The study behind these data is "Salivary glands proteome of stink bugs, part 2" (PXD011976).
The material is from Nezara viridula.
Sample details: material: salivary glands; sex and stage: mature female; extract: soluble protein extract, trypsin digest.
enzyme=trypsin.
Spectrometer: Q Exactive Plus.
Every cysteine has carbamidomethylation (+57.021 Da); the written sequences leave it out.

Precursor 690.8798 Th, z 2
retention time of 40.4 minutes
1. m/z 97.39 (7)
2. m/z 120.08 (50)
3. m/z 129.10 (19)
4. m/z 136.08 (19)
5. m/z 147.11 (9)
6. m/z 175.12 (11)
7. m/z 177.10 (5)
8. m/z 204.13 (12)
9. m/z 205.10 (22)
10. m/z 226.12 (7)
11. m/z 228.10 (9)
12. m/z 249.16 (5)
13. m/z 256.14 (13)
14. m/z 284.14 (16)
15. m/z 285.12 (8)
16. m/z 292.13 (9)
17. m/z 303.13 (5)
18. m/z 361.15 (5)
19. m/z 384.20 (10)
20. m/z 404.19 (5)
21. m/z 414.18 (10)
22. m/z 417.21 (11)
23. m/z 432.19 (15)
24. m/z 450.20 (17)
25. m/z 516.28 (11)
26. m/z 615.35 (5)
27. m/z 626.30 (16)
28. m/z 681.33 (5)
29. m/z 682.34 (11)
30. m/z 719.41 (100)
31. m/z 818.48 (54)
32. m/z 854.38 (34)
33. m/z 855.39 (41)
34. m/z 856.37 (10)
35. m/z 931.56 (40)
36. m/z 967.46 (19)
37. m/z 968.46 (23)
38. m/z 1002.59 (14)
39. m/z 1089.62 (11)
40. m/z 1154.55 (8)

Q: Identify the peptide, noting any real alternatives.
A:
1. FGSSAIVPTFAVGK [near certain]

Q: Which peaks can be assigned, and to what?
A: y1 = 147.11, y2 = 204.13, y7 = 719.41, y8 = 818.48, y9 = 931.56, y10 = 1002.59, y11 = 1089.62, b2 = 205.10, b3 = 292.13, b5 = 450.20, y1-H2O = 129.10, b4-H2O = 361.15, b5-H2O = 432.19, a2 = 177.10, GSSA internal = 303.13, PTFA internal = 417.21, PTFAV internal = 516.28, imm(F) = 120.08

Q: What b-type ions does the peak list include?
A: b2, b3 and b5.